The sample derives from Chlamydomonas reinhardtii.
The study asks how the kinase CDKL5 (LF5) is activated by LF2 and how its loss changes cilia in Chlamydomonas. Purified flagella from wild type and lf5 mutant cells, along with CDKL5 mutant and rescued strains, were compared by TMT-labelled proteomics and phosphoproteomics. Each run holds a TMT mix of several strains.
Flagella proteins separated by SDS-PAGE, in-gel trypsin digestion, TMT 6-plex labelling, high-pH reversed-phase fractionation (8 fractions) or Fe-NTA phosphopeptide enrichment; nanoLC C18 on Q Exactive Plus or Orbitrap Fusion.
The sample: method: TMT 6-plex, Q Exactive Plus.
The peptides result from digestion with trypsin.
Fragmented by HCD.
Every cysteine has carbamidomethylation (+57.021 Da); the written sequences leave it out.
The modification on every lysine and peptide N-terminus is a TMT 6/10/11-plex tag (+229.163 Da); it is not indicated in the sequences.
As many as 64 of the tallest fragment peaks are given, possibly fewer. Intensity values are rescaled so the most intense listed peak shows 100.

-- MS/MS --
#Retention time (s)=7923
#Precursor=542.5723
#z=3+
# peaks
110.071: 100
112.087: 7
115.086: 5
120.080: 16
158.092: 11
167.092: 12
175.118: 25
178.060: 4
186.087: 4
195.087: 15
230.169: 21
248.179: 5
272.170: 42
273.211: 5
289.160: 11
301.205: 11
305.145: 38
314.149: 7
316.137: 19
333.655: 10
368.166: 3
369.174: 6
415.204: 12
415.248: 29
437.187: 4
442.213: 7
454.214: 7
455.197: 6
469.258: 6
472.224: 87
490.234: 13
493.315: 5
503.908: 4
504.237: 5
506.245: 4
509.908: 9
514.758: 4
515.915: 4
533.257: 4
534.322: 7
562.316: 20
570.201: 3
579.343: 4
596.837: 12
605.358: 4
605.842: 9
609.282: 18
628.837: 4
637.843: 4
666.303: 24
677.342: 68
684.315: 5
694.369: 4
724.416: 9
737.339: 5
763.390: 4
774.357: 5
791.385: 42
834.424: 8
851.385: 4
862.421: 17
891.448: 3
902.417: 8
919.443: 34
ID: ANFDNAGHGGS(+79.97)GGR (prob. 0.99)
Modified residues: phosphorylation on S11
Calculated mass: 1624.6946 Da
Error: +0.3 ppm
Intensity explained: 77%
Bonds covered: 10 of 13
Order not shown by the fragments: G9-S11
Explained peaks:
175.12	y1
289.16	y3
570.20	y6
301.21	b1
415.25	b2
562.32	b3
677.34	b4
791.39	b5
862.42	b6
919.44	b7
158.09	y1-NH3
415.20	y5-H3PO4
472.22	y6-H3PO4
609.28	y7-H3PO4
305.15	y7-H3PO4++
666.30	y8-H3PO4
333.66	y8-H3PO4++
737.34	y9-H3PO4
369.17	y9-H3PO4++
851.39	y10-H3PO4
774.36	b5-NH3
902.42	b7-NH3
273.21	a1
534.32	a3
763.39	a5
834.42	a6
891.45	a7
509.91	prec-H3PO4+++
167.09	int GH-CO
186.09	int NA
195.09	int GH
110.07	imm(H)
112.09	imm(R-NH3)
120.08	imm(F)
230.17	intact tag